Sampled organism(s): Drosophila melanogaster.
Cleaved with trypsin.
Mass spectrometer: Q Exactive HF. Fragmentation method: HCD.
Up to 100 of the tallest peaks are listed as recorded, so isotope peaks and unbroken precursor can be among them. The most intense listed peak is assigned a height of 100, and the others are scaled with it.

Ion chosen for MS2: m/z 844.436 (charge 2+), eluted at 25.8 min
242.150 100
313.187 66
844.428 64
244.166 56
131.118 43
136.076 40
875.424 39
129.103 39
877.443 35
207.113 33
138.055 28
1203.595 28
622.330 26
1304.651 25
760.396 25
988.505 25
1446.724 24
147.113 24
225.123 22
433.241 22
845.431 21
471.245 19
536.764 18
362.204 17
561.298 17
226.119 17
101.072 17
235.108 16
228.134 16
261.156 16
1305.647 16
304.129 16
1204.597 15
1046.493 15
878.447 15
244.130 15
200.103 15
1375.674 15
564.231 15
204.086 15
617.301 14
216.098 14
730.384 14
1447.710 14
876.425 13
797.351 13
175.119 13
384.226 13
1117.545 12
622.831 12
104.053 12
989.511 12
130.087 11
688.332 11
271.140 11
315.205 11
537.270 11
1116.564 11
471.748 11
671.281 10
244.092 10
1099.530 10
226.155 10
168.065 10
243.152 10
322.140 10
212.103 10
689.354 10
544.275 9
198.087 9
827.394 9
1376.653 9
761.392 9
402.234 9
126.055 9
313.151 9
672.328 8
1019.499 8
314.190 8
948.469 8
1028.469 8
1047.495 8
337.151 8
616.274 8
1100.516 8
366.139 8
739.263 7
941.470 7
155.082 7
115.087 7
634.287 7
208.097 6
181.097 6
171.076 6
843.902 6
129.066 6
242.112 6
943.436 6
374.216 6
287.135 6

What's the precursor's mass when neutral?
It comes to 1686.857 Da, via (m/z − 1.00728) × 2.

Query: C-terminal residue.
Residue: lysine (K).

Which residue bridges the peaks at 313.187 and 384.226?
The spacing comes out at 71.039. That corresponds to alanine (A), residue mass 71.037.

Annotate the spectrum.
147.113 y1 +K, 261.156 y2 +N, 362.204 y3 +T, 433.241 y4 +A, 561.298 y5 +Q, 689.354 y6 +Q, 760.396 y7 +A, 875.424 y8 +D, 988.505 y9 +L, 1116.564 y10 +Q, 1203.595 y11 +S, 1304.651 y12 +T, 1375.674 y13 +A, 1446.724 y14 +A, 242.150 b2 +LQ, 313.187 b3 +A, 384.226 b4 +A, 129.103 y1-H2O, 130.087 y1-NH3, 244.130 y2-NH3, 544.275 y5-NH3, 672.328 y6-NH3, 1099.530 y10-NH3, 225.123 b2-NH3, 844.428 parent^2+, 271.140 int QAA, 287.135 int ATN, 101.072 Imm-Q, 243.152 b2 isotope, 314.190 b3 isotope, 876.425 y8 isotope, 989.511 y9 isotope, 1204.597 y11 isotope, 1305.647 y12 isotope

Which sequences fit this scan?
LQAATSQLDAQQATNK (near certain, 99%)

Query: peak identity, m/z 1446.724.
The peak at m/z 1446.724 is assigned to y14, which represents the last 14 residues (AATSQLDAQQATNK), charge 1+.

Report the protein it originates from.
Restin homolog (CLIP-190, Q9VJE5), residues 1331 to 1346.